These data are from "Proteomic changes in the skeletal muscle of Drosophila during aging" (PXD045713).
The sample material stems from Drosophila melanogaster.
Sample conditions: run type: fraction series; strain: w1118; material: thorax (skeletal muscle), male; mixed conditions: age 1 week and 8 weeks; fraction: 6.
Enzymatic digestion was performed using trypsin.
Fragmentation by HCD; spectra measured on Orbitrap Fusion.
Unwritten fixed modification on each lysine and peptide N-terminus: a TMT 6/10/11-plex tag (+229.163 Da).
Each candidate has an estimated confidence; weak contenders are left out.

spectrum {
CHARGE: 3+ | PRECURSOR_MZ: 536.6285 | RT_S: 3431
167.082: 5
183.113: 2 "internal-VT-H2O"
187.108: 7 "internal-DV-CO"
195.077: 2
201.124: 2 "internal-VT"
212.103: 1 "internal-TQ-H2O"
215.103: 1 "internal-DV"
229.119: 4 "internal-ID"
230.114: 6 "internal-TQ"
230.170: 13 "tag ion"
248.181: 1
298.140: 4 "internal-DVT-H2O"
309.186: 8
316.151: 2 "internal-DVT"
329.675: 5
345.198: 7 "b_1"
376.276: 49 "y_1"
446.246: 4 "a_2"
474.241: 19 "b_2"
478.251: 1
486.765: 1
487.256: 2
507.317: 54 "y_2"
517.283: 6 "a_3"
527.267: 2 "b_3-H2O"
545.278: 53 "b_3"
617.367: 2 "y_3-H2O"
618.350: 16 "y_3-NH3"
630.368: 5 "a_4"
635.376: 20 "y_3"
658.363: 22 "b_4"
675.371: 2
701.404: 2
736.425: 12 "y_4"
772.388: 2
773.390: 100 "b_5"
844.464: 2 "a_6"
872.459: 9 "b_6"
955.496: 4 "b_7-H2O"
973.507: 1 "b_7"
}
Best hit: DEAIDVTQMK
Confidence in the match: 99%
Other possibilities: none in contention
Modifications: only the fixed ones
Precursor error: -0.3 ppm
Protein match: Methylthioribose-1-phosphate isomerase (CG11334, Q9V9X4)
Protein positions: 112-121
Measured neutral mass: 1606.864 Da